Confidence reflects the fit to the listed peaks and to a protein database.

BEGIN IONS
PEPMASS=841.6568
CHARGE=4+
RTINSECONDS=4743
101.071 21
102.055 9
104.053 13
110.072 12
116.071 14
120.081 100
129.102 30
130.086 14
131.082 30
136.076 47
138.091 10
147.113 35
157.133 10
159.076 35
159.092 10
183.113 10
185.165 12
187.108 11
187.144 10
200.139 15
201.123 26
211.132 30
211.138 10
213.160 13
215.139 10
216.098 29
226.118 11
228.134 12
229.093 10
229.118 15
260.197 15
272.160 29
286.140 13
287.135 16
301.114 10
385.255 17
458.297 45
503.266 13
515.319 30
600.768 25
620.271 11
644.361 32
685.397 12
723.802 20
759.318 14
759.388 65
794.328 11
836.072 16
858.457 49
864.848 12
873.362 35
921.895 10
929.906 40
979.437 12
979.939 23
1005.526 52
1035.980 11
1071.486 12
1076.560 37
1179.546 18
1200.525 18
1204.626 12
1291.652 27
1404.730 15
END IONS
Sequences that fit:
1) SAIANAEHNYEM(+15.99)DANNLVVSQAFVDEGPTLK, probability 90%
Mods: oxidation on M12 | Elemental formula: C144H223N39O52S | Monoisotopic mass: 3362.5725 Da | Matched intensity: 68% | Bonds covered: 15 of 30 | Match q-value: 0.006 | Species: Bacillus subtilis
Annotation:
101.071 imm Q
102.055 imm E
104.053 imm M
110.072 imm H
120.081 imm F
129.102 y1-H2O+
130.086 y1-NH3+
131.082 a2+
136.076 imm Y
147.113 y1+
159.076 b2+
185.165 internal-LV-CO
187.108 internal-VS
187.144 internal-TL-CO
200.139 internal-NL-CO
213.160 internal-LV
215.139 internal-TL
216.098 internal-SQ
228.134 internal-NL
229.093 internal-NN
260.197 y2+
272.160 b3+
287.135 internal-SQA
301.114 internal-DAN
458.297 y4+
503.266 y9++
515.319 y5+
600.768 b11++
644.361 y6+
759.388 y7+
858.457 y8+
1005.526 y9+
1071.486 b10+
1076.560 y10+
1200.525 b11+
1204.626 y11+
1291.652 y12+

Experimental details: Material from Bacillus subtilis subsp. subtilis str. 168 was analysed. Sample conditions: strain: 168; material: cell debris (insoluble fraction); treatment: in-cell crosslinking with DSSO; fraction: SCX 4. Protein digestion was performed with trypsin. Spectra from Q Exactive HF.